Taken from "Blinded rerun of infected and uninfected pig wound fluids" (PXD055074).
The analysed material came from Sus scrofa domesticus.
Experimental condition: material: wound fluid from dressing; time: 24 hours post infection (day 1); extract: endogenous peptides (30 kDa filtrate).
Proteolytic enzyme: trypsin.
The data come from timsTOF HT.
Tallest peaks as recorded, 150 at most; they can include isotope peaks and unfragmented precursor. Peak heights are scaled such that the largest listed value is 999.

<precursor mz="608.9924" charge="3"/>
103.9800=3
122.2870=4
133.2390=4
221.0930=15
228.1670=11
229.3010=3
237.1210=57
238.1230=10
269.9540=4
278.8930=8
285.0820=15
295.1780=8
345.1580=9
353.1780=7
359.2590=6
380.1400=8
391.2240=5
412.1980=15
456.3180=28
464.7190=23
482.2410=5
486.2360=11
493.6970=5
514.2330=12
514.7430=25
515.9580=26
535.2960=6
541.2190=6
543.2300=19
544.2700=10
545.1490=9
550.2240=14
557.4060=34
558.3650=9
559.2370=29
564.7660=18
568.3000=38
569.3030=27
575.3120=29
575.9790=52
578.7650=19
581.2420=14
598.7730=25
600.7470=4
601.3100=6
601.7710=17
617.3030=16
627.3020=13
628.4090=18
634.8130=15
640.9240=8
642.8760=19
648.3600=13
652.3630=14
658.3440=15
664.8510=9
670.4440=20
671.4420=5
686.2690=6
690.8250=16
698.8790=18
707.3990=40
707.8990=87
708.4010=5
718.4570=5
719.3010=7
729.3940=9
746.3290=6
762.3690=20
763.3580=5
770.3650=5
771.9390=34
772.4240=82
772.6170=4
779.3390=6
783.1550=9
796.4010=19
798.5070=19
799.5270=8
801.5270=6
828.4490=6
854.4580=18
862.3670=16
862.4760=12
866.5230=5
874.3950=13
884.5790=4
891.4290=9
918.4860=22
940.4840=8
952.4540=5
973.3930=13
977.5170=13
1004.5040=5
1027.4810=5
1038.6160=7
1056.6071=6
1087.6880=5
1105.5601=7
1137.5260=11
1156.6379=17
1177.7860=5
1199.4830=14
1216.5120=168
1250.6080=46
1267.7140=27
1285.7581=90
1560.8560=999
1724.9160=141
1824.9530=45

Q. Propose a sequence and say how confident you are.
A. TYFEKTQEQLTPLVK (firm, 99%)

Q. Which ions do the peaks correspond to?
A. 237.1210 a_2, 238.1230 a_2 iso1, 359.2590 y_3, 456.3180 y_4, 514.2330 b_8²⁺, 541.2190 b_4, 575.3120 y_14³⁺, 634.8130 b_10²⁺, 642.8760 y_11²⁺, 670.4440 y_6, 671.4420 y_6 iso1, 698.8790 y_12-NH3²⁺, 707.3990 y_12²⁺, 770.3650 b_6, 771.9390 y_13-H2O²⁺, 772.4240 y_13-NH3²⁺, 798.5070 y_7, 862.4760 y_14²⁺, 1027.4810 b_8, 1137.5260 b_9-H2O, 1156.6379 y_10, 1250.6080 b_10-H2O, 1267.7140 y_11-NH3, 1560.8560 y_13